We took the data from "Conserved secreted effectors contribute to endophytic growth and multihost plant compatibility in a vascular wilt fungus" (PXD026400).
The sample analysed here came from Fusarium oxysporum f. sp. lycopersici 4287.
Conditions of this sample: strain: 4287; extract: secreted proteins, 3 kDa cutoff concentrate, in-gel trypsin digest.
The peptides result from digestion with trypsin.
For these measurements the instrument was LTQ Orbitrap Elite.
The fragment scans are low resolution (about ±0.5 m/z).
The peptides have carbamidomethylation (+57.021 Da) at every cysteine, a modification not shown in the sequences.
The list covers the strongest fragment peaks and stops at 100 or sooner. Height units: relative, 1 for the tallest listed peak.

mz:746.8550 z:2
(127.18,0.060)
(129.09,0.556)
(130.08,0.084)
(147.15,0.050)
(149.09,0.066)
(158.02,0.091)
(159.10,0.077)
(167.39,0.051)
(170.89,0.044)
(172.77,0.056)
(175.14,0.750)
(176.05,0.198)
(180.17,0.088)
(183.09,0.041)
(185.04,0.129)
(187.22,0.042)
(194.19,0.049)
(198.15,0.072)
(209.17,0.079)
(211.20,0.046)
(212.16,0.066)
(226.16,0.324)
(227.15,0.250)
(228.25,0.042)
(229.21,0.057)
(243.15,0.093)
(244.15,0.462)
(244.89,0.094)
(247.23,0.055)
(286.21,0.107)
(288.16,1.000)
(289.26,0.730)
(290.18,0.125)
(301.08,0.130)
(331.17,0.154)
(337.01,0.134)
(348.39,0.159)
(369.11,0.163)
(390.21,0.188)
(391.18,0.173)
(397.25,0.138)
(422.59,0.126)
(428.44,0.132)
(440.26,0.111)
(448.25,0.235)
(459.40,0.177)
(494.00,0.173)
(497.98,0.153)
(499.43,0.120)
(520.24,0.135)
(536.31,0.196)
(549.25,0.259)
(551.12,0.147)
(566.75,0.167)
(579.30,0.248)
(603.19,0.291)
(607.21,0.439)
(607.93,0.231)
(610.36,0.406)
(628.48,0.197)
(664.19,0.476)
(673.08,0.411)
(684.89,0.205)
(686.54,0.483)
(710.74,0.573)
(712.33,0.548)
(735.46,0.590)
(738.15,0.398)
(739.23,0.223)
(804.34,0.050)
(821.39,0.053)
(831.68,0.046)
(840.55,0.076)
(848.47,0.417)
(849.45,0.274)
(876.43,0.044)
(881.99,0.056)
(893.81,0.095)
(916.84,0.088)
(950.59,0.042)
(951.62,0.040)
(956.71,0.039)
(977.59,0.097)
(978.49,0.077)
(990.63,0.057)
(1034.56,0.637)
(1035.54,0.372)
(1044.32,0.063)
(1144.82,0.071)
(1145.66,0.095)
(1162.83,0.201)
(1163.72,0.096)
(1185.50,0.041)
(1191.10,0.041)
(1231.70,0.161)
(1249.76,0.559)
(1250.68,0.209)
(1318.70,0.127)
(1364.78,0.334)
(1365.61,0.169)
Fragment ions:
175.14: y1
290.18: y2
448.25: y4
549.25: y5
735.46: y6
848.47: y7
977.59: y8
1034.56: y9
1249.76: y11
1364.78: y12
244.15: b2
331.17: b3
459.40: b4
1318.70: b12
226.16: b2-H2O
1185.50: b11-H2O
738.15: parent-H2O²⁺
849.45: y7 M+1
978.49: y8 M+1
1035.54: y9 M+1
1250.68: y11 M+1
1365.61: y12 M+1
Suggested sequence: KDSQGEIWTGTDR (tentative); or KDSQGELWTGTDR (tentative)
The I/L forms fit the peaks equally well.
Measured neutral mass: 1491.695 Da